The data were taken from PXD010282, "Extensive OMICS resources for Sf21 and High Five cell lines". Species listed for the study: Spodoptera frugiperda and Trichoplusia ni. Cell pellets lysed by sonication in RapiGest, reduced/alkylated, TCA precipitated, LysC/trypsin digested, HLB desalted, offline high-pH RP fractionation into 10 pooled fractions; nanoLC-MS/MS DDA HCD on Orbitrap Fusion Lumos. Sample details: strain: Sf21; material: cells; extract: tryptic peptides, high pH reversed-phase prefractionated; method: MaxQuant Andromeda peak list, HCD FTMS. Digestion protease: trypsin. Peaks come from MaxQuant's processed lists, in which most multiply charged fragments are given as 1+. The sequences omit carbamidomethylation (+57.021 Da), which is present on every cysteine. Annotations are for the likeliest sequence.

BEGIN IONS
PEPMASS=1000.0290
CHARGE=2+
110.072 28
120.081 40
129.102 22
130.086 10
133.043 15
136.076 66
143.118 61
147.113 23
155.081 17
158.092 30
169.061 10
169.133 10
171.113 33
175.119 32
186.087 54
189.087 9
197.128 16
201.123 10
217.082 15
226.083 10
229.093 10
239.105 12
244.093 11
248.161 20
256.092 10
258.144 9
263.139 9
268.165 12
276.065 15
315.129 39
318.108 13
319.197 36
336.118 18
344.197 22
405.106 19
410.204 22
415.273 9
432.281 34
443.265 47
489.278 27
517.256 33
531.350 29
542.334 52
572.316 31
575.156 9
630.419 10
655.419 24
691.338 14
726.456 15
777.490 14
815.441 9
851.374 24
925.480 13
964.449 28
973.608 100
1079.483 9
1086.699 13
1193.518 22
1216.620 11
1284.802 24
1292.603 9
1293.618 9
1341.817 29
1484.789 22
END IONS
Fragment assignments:
y9: 973.608
b2: 186.087
internal PVFVV: 542.334
internal PVFV: 443.265
immonium F: 120.081
b3: 315.129
y3: 319.197
y4: 432.281
a2: 158.092
y13: 1341.817
y5: 531.350
internal PVFVVI: 655.419
y12: 1284.802
y1: 147.113
internal PVF: 344.197
y1-H2O: 129.102
y2: 248.161
y7: 777.490
y10: 1086.699
y1-NH3: 130.086
b2-NH3: 169.061
y6: 630.419
Candidates, best first:
1. NAENNDGPTLPVFVVIATK (prob. 99%)
Calculated mass: 1998.0422 Da; Precursor mass error: +0.6 ppm; Bonds covered: 13 of 18; Order taken from the database: N1-A2, N4-D6, P8-T9, P11-V12